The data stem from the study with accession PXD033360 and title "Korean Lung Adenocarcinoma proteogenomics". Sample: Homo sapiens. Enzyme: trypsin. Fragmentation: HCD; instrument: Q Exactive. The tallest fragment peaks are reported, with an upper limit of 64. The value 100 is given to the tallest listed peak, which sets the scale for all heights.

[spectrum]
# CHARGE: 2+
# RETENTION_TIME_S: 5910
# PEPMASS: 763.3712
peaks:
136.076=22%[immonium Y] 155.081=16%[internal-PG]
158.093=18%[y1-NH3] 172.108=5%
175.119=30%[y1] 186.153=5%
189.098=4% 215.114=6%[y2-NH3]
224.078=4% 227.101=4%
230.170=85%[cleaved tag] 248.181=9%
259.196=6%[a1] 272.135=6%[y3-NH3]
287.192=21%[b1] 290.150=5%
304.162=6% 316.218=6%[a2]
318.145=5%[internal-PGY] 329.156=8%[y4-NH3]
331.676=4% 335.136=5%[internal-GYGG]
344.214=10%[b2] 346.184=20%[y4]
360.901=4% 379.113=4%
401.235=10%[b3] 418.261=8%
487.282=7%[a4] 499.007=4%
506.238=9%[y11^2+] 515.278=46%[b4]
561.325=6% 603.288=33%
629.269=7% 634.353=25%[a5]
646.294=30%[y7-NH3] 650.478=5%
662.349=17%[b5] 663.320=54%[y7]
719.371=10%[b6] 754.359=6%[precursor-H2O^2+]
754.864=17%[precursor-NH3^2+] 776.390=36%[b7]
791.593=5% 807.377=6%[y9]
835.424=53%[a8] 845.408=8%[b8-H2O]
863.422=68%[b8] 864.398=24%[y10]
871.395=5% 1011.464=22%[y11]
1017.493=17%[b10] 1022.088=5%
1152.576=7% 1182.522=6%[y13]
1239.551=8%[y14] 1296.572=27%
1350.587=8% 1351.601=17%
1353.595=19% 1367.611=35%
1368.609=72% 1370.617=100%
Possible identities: {"(tmt)-GGGNFGGSPGYGGGR": "99%"}
Molecular formula: C62[13C]4H97N20[15N]O21